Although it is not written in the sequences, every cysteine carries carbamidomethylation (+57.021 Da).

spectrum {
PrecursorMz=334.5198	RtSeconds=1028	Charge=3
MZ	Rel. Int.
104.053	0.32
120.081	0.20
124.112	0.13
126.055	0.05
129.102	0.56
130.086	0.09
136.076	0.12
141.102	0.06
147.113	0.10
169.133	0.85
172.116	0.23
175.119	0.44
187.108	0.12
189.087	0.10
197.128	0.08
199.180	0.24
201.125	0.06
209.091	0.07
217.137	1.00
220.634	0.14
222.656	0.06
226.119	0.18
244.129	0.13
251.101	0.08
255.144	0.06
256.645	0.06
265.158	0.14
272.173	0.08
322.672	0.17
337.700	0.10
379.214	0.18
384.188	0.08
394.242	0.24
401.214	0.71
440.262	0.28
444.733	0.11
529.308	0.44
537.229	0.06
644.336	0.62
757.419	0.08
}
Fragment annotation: 175.119 = y1 | 401.214 = y3 | 529.308 = y4 | 265.158 = y4^2 | 644.336 = y5 | 322.672 = y5^2 | 757.419 = y6 | 379.214 = y6^2 | 444.733 = y7^2 | 384.188 = y3-NH3 | 256.645 = y4-NH3^2 | 217.137 = a2 | 244.129 = DK internal | 104.053 = immonium M
Leading candidate: LMIDKPER
Estimated probability: 0.99
Theoretical neutral mass: 1000.5376 Da
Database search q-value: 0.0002
Residues the ladder does not order: P6-E7

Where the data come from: Digestion of the proteins employed trypsin. Mass spectrometer: Q Exactive HF. Fragmentation method: HCD.